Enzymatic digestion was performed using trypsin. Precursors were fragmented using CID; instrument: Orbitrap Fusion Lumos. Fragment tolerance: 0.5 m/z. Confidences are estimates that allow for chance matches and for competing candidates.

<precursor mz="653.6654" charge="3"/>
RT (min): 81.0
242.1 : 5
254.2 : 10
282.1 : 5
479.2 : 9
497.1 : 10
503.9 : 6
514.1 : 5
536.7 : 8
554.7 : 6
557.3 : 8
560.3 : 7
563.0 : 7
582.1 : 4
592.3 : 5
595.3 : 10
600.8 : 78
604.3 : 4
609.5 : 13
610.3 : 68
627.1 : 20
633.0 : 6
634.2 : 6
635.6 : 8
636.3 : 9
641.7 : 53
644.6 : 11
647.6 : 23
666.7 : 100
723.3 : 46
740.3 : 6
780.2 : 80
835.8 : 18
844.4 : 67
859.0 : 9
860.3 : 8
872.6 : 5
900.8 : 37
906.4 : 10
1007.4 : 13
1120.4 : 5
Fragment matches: b3-H2O = 254.2 | y8++ or y4-H2O = 479.2 | y4 = 497.1 | b5 = 514.1 | y9++ = 536.7 | y15+++ = 600.8 | y10++ = 610.3 | b6 or y5-NH3 = 627.1 | precursor-H2O+++ = 647.6 | y11++ = 666.7 | y12++ = 723.3 | b7 = 740.3 | y13++ = 780.2 | y14-NH3++ or y14-H2O++ = 835.8 | y14++ = 844.4 | y15++ = 900.8
Potential peptides:
  GTLQNLIFDNQAFANHR | 0.99
Chemical formula: C86H131N27O26; Monoisotopic mass: 1957.9759 Da; Cleavages seen: 8 of 16; Precursor neutral mass: 1957.974 Da; Residues whose order the peaks leave open: G1-T2, D9-F13, A14-R17